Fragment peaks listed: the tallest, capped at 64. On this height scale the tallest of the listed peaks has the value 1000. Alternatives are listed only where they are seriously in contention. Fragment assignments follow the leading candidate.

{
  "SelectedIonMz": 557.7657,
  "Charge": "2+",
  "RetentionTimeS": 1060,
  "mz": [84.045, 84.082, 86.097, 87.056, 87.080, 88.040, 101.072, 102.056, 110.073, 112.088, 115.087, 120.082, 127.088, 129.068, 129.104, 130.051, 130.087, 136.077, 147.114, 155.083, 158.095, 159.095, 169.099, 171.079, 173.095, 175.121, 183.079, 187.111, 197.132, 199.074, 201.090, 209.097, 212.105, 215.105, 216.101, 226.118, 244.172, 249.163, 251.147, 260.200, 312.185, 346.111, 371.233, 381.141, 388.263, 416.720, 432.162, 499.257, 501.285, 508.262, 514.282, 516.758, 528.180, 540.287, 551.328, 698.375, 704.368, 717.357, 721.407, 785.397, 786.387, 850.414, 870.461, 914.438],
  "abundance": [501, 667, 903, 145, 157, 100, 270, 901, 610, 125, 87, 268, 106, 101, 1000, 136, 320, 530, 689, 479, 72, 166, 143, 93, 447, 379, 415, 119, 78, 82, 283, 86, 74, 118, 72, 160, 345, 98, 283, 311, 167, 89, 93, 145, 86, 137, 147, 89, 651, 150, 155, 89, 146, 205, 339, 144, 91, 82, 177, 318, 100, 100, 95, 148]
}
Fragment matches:
E-H2O immonium: 84.045
K-NH3 immonium: 84.082
L/I immonium: 86.097
Q immonium: 101.072
a_1+: 102.056
y_1-H2O+: 129.104
y_1-NH3+: 130.087
Y immonium: 136.077
y_1+: 147.114
a_2+: 173.095
b_2-H2O+: 183.079
b_2+: 201.090
y_2+: 260.200
y_3-NH3+: 371.233
y_3+: 388.263
y_4+: 551.328
y_5+: 698.375
y_6+: 785.397
y_7+: 914.438
Peptide candidates:
* EAESM(ox)YQIK [0.99]
Calculated monoisotopic mass: 1113.5012 Da; Precursor mass error: +14.0 ppm; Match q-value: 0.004; Precursor neutral mass: 1113.517 Da; Peptide ends: one end was not made by the enzyme

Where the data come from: The sample is from Homo sapiens. The sample: strain: HK-2; material: cells. Proteins were cut into peptides with trypsin. These are HCD spectra acquired on Q Exactive.